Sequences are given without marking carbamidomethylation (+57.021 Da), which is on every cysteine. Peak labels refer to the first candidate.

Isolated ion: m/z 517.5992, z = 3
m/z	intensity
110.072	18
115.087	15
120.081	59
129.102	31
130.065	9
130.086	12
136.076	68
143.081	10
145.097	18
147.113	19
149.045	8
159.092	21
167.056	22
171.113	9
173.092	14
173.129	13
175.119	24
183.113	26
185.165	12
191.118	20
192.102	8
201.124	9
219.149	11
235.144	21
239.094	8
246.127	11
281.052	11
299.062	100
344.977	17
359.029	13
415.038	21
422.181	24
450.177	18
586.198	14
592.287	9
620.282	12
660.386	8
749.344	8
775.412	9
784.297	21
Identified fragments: 147.113: y1 | 660.386: y6 | 775.412: y7 | 129.102: y1-H2O | 130.086: y1-NH3 | 235.144: a2 | 136.076: Imm-Y
Best match: YVLDGEVDVNSGRK - 60%

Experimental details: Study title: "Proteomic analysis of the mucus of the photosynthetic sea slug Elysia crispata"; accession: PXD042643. The sample was sourced from Elysia crispata. Sample details: material: mucus; time: adult. Proteins were proteolysed with trypsin. Fragmentation was carried out by HCD, with Q Exactive as the instrument.